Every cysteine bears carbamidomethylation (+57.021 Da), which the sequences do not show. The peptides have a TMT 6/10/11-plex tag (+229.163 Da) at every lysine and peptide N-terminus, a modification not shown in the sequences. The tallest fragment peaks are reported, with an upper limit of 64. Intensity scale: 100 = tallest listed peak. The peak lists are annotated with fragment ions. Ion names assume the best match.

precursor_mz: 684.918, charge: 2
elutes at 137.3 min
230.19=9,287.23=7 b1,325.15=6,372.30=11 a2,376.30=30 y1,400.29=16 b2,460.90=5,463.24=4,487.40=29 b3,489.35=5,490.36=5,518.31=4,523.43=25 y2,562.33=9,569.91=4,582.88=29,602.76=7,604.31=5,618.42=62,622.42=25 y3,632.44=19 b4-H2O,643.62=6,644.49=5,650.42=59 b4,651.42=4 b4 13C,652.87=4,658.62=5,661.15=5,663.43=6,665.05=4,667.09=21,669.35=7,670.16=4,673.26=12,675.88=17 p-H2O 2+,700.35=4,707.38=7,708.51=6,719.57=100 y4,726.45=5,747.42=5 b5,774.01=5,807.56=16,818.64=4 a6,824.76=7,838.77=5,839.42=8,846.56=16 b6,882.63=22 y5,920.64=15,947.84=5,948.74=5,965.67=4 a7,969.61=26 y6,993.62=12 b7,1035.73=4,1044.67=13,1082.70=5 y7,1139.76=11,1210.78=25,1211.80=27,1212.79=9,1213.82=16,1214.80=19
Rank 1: GLSYPVFK (very strong)
Molecular formula: C61[13C]8H107N11[15N]2O15
Cleavages seen: 7 of 7

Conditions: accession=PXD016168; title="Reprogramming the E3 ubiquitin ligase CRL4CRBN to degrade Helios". The biological material was derived from Homo sapiens. Sample details: run type: fraction series; strain: Jurkat; material: cells; health: T-cell acute lymphoblastic leukemia cell line; time: 4 hours; tmt channels: vehicle (DMSO) x3, ALV1 1 µM, ALV2 1 µM; fraction: 19. Proteolysis was carried out with trypsin. Acquisition details: instrument Orbitrap Fusion Lumos, fragmentation CID. Fragment masses are of low resolution, good to about 0.5 m/z.